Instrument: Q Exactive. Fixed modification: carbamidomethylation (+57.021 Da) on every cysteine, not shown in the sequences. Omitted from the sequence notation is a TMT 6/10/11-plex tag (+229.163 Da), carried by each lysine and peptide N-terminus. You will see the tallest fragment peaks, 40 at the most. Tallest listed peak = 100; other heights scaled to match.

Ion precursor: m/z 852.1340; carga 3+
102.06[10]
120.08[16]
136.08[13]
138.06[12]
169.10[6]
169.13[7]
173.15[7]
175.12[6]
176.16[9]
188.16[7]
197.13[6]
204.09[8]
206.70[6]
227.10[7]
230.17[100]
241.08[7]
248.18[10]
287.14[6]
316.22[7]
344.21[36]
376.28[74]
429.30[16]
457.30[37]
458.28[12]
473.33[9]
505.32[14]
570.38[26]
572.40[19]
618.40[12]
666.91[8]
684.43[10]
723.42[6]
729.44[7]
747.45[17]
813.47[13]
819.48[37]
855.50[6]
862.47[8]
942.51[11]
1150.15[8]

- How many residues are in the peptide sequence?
  15 residues long.

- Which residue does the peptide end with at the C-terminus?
  K = lysine.

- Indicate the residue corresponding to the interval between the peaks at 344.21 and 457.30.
  The peaks are 113.09 apart, matching leucine or isoleucine (L/I) with residue mass 113.08.

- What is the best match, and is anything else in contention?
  {"NLINEELS(ph)LKDELEK": "near certain, 99%"}

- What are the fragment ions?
  376.28 = y1, 505.32 = y2, 618.40 = y3, 747.45 = y4, 862.47 = y5, 666.91 = y7²⁺, 344.21 = b1, 457.30 = b2, 570.38 = b3, 684.43 = b4, 813.47 = b5, 942.51 = b6, 729.44 = y4-H2O, 855.50 = b11-H3PO4²⁺, 316.22 = a1, 429.30 = a2, 819.48 = precursor-H3PO4³⁺, 102.06 = imm(E), 230.17 = intact tag

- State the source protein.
  AT-rich interactive domain-containing protein 4A (ARID4A, P29374), residues 709 to 723.

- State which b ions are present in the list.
  b1, b2, b3, b4, b5 and b6.

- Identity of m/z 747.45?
  What appears at m/z 747.45 is y4, namely the last 4 residues (ELEK), charge 1+.

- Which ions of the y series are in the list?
  y1, y2, y3, y4, y5 and y7.